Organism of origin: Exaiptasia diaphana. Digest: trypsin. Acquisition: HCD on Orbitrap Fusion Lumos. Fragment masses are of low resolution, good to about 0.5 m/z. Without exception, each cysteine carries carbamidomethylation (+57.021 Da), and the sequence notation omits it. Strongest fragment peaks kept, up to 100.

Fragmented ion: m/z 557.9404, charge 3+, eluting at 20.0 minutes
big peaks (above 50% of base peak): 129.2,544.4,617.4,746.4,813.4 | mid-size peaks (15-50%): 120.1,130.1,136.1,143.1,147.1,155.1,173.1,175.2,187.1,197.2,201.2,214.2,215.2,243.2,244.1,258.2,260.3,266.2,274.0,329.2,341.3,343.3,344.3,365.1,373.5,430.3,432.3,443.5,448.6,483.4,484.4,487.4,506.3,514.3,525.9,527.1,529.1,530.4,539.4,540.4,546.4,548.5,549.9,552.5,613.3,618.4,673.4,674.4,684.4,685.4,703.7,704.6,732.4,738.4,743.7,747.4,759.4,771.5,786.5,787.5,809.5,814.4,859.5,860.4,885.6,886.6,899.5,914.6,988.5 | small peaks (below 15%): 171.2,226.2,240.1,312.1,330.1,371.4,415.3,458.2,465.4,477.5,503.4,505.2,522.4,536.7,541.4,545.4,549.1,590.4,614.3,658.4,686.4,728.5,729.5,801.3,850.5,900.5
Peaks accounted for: 175.2 [y1] | 432.3 [y3] | 546.4 [y4] | 617.4 [y5] | 746.4 [y6] | 859.5 [y7] | 430.3 [y7^2] | 988.5 [y8] | 530.4 [y9^2] | 266.2 [b2] | 484.4 [b4] | 613.3 [b5] | 684.4 [b6] | 813.4 [b7] | 415.3 [y3-17] | 120.1 [imm(F)] | 614.3 [b5+i] | 618.4 [y5+i] | 685.4 [b6+i] | 747.4 [y6+i] | 814.4 [b7+i] | 860.4 [y7+i]
Putative peptide: HQAFEAEIEANKER
P(correct): 99%
Next best: none found
PTMs: none | Molecular formula: C71H110N22O25 | Backbone bonds with an ion: 10 of 13 | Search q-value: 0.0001 | Order not fixed by the main ion series: H1-Q2, A3-F4, K12-E13